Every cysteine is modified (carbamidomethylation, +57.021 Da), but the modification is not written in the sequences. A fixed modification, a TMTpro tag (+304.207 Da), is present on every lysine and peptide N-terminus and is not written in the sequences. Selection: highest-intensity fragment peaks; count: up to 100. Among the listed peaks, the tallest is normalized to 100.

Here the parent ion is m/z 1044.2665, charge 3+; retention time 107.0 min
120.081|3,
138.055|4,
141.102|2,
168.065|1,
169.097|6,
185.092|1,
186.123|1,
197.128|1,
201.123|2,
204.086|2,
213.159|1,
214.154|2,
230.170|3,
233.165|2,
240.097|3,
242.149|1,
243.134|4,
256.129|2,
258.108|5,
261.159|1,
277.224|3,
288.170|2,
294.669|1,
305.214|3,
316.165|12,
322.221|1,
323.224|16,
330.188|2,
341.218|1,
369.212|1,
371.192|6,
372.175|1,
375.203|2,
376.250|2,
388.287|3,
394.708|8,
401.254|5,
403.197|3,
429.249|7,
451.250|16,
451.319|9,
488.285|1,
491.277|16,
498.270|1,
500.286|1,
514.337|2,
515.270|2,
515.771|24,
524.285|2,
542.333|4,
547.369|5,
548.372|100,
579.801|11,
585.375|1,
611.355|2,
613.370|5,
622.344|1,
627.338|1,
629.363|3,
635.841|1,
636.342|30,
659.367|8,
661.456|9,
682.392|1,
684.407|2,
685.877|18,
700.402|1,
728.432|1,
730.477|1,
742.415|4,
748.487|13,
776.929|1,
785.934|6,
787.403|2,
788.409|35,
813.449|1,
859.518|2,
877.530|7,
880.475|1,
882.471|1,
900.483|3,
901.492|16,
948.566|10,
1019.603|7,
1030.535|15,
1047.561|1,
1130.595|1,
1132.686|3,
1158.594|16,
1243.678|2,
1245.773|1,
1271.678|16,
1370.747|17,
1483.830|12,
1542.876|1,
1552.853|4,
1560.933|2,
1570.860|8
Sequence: ADPAELEQIVLSPAFILAAESLPK - 99%
Elemental formula: C132[13C]14H238N28[15N]4O42
Theoretical neutral mass: 3129.7822 Da
Error: -1.5 ppm
Source protein: Collagen alpha-3(VI) chain (COL6A3, P12111)
Species: Homo sapiens
Peptide ends: one end was not made by the enzyme
What each peak is:
- y1, 451.319
- y2, 548.372
- y3, 661.456
- y4, 748.487
- y5, 877.530
- y6, 948.566
- y7, 1019.603
- y8, 1132.686
- y9, 1245.773
- y12, 1560.933
- b1, 376.250
- b2, 491.277
- b4, 659.367
- b5, 788.409
- b6, 901.492
- b7, 1030.535
- b8, 1158.594
- b9, 1271.678
- b10, 1370.747
- b11, 1483.830
- b12, 1570.860
- y4-18, 730.477
- y5-18, 859.518
- b12-18, 1552.853
- a8, 1130.595
- a9, 1243.678
- a12, 1542.876
- internal-PA-28, 141.102
- internal-PA, 169.097
- internal-SP, 185.092
- internal-LS, 201.123
- internal-IV, 213.159
- internal-QI-28, 214.154
- internal-FI-28, 233.165
- internal-EQ-18, 240.097
- internal-QI, 242.149
- internal-EL, 243.134
- internal-SPA, 256.129
- internal-EQ, 258.108
- internal-FI, 261.159
- internal-PAF, 316.165
- internal-QIV, 341.218
- internal-LSPA, 369.212
- internal-LEQ, 371.192
- internal-ELE, 372.175
- internal-SPAF, 403.197
- internal-PAFI, 429.249
- internal-PAFIL, 542.333
- internal-PAFILA, 613.370
- imm(F), 120.081
- intact tag, 305.214

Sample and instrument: The biological material was derived from Homo sapiens. Cleaved with trypsin. Acquired on Orbitrap Exploris 480 with HCD.